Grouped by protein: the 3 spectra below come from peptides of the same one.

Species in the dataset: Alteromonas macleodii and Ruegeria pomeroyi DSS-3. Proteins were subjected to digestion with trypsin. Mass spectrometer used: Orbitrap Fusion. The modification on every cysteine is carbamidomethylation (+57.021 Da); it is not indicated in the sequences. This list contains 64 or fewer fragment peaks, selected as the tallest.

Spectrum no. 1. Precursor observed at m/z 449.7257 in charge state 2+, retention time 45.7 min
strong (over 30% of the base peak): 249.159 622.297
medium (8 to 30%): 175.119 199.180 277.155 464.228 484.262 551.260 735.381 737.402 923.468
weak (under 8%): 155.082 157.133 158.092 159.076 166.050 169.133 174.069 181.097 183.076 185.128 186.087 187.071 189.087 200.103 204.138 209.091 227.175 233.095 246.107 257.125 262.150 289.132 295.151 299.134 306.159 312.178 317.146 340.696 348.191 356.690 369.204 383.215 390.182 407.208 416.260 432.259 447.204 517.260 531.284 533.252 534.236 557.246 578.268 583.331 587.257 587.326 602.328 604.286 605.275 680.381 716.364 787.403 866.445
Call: YLASGTMR
Est. probability: 99%
Annotated peaks: 157.133: LA-28 internal, 158.092: y1-17, 159.076: AS internal, 175.119: y1, 185.128: LA internal, 233.095: TM internal, 246.107: SGT internal, 249.159: a2, 277.155: b2, 289.132: y2-17, 306.159: y2, 317.146: ASGT internal, 348.191: b3, 390.182: y3-17, 407.208: y3, 447.204: y4-17, 464.228: y4, 533.252: y5-18, 534.236: y5-17, 551.260: y5, 604.286: y6-18, 605.275: y6-17, 622.297: y6, 735.381: y7
Probable second peptide in the scan: IIAQGEGPVTAHR (3+), giving 227.175: b2, 312.178: y2, 383.215: y3, 484.262: y4, 583.331: y5, 680.381: y6, 737.402: y7, 866.445: y8, 923.468: y9

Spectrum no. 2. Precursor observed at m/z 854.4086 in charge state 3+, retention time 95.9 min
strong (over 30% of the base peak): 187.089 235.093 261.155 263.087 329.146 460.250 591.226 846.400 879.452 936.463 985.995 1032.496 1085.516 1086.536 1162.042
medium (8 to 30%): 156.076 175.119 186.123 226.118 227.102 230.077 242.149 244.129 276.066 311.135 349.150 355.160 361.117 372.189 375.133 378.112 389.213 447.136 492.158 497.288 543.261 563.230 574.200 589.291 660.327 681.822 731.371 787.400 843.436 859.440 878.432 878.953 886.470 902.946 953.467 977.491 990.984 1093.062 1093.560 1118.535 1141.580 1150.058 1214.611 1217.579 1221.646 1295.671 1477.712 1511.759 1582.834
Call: MMDNVVDASRFPLPEQAAEAQNK
Est. probability: 99%
Annotated peaks: 227.102: PE internal, 230.077: DN internal, 235.093: a2, 244.129: y2-17, 261.155: y2, 263.087: b2, 329.146: DNV internal, 355.160: PEQ internal, 361.117: MDN internal, 372.189: y3-17, 378.112: b3, 389.213: y3, 460.250: y4, 492.158: b4, 543.261: y10^2, 563.230: a5, 574.200: b5-17, 589.291: y5, 591.226: b5, 660.327: y6, 731.371: y7, 843.436: y15^2, 859.440: y8, 878.953: y16^2, 879.452: y16^2 13C, 936.463: y17^2, 977.491: y18-17^2, 985.995: y18^2, 1085.516: y10, 1150.058: y21^2, 1295.671: y12

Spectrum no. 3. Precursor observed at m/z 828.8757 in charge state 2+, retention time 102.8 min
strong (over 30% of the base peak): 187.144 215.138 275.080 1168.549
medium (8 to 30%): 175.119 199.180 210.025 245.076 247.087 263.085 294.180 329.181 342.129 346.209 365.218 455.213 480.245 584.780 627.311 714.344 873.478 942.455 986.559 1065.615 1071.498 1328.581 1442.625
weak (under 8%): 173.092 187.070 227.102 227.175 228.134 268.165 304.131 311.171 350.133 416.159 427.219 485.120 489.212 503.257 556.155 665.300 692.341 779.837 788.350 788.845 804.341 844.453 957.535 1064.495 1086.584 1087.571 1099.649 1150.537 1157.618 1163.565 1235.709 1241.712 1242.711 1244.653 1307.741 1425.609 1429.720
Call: TINCPEDISFDAFK
Est. probability: 90%
Annotated peaks: 187.070: DA internal, 187.144: a2, 215.138: b2, 227.102: PE internal, 228.134: IN internal, 245.076: ED internal, 247.087: NC-28 internal, 275.080: NC internal, 294.180: y2, 311.171: b3-18, 329.181: b3, 342.129: PED internal, 350.133: SFD internal, 365.218: y3, 455.213: PEDI internal, 480.245: y4, 489.212: b4, 584.780: y10^2, 627.311: y5, 714.344: y6, 942.455: y8, 1071.498: y9, 1150.537: y10-18, 1168.549: y10, 1328.581: y11, 1425.609: y12-17, 1442.625: y12

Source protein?
Vitamin B12-dependent ribonucleotide reductase (SPO3194, Q5LNK9, Ruegeria pomeroyi).

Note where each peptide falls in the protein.
MMDNVVDASRFPLPEQAAEAQNK (315-337), YLASGTMR (400-407), TINCPEDISFDAFK (521-534).

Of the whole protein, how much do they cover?
In residues: 45 of 760, or 6%.